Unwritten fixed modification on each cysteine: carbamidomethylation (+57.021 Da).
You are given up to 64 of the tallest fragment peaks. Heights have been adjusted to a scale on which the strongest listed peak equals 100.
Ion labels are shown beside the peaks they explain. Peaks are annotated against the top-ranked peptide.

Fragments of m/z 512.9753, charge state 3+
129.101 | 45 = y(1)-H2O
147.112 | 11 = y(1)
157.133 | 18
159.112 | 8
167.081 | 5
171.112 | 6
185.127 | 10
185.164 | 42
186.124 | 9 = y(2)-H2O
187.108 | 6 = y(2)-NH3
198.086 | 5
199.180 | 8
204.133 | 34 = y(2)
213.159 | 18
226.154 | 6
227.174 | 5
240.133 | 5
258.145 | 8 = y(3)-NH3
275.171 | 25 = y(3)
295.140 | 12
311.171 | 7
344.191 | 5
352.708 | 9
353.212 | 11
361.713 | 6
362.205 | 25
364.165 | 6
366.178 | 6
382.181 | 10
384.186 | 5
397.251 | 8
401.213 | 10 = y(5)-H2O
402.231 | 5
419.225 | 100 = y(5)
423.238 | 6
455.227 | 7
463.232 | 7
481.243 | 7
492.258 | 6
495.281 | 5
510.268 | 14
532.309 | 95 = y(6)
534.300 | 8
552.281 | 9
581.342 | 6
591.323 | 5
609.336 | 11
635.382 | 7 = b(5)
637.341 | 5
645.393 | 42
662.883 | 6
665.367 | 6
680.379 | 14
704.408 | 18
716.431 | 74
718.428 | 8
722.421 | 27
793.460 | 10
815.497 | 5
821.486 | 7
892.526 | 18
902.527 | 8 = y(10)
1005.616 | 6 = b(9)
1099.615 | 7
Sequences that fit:
  [Acetyl]-TKHIIIVTGLSGAGK [very likely]
  TK[Acetyl]HIIIVTGLSGAGK [long shot]
The doubt is over which residue is modified.
Formula: C69H121N19O20 | Calculated mass: 1535.9035 Da | Precursor mass error: +0.4 ppm | Explained intensity: 38% | Bonds covered: 6 of 14 | Protein: Nucleotide-binding protein FN1089 (FN1089, Q8REL1) | Position in protein: 3-17 | Species: Fusobacterium nucleatum | Measured neutral mass: 1535.904 Da | Residues whose order the peaks leave open: T1-I5, I6-G9, S11-G12

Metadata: Taxon: Fusobacterium nucleatum subsp. nucleatum ATCC 23726. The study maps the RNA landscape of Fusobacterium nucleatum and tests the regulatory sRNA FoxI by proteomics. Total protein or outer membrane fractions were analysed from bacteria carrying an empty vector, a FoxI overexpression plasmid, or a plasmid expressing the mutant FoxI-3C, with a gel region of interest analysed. Conditions of this sample: strain: ATCC 23726. The protein sample was treated with trypsin for digestion. Recorded with HCD fragmentation (instrument: Orbitrap Fusion).